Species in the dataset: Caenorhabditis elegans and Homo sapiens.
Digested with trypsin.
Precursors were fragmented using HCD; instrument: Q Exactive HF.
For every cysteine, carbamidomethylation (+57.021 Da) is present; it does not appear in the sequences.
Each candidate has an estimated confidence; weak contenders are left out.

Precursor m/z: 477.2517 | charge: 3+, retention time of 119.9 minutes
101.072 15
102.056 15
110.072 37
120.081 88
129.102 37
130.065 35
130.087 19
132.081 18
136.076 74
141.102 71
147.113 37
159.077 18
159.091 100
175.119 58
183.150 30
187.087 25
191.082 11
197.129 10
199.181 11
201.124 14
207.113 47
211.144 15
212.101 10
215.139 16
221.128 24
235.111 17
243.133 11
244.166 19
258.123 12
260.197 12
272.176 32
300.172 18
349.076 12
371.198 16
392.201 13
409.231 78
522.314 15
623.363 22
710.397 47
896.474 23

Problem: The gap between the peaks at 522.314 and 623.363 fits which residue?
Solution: A gap of 101.049 fits threonine (T), residue mass 101.048.

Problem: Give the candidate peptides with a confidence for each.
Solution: LWAYWSTLPHR
Assignment confidence: 99%

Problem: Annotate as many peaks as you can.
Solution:
mz,ion
110.072,Imm-H
136.076,Imm-Y
159.091,Imm-W
175.119,y1
183.150,internal LP-CO
197.129,internal TL-H2O
211.144,internal LP
215.139,internal TL
258.123,internal WA
272.176,a2
300.172,b2
392.201,y3-NH3
409.231,y3
522.314,y4
623.363,y5
710.397,y6
896.474,y7

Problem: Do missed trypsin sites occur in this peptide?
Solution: Count: 0.

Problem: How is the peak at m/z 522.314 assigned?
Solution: Peak at m/z 522.314, assigned y4: the last 4 residues (LPHR), charge 1+.